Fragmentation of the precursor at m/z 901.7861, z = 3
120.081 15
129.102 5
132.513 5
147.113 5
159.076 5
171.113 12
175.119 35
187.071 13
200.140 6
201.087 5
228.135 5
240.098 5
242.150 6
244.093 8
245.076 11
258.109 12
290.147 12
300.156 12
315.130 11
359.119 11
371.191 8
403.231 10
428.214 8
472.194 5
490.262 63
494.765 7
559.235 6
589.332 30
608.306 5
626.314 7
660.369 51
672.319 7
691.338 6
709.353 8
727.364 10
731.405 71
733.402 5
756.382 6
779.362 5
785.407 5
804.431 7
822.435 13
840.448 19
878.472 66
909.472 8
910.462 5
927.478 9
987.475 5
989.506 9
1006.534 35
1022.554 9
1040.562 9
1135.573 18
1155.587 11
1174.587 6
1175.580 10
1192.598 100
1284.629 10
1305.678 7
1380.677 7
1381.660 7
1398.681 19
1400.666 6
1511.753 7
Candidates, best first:
#1 LGEAGPTTLSIDENIGEQFAAVSIDR 99%
Monoisotopic mass: 2702.3399 Da | Bond coverage: 23 of 25 | Precursor neutral mass: 2702.336 Da
Peaks accounted for: 120.081 is Imm-F, 159.076 is internal-GE-CO, 171.113 is b2, 175.119 is y1, 187.071 is internal-GE, 200.140 is internal-NI-CO, 201.087 is internal-EA, 228.135 is internal-NI, 240.098 is internal-EQ-H2O, 242.150 is internal-AAV, 244.093 is internal-EN, 245.076 is internal-DE, 258.109 is internal-EQ, 290.147 is y2, 300.156 is b3, 315.130 is internal-GEQ, 359.119 is internal-DEN, 371.191 is b4, 403.231 is y3, 428.214 is b5, 490.262 is y4, 494.765 is y9-H2O(2+), 589.332 is y5, 608.306 is b7-H2O, 626.314 is b7, 660.369 is y6, 709.353 is b8-H2O, 727.364 is b8, 731.405 is y7, 822.435 is b9-H2O, 840.448 is b9, 878.472 is y8, 909.472 is b10-H2O, 927.478 is b10, 989.506 is y9-NH3, 1006.534 is y9, 1022.554 is b11-H2O, 1040.562 is b11, 1135.573 is y10, 1155.587 is b12, 1174.587 is y11-H2O, 1175.580 is y11-NH3, 1192.598 is y11, 1284.629 is b13, 1305.678 is y12, 1380.677 is b14-H2O, 1381.660 is b14-NH3, 1398.681 is b14, 1511.753 is b15

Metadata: Sample conditions: strain: H9c2. The peptides result from digestion with trypsin. Tandem mass spectra were obtained by HCD.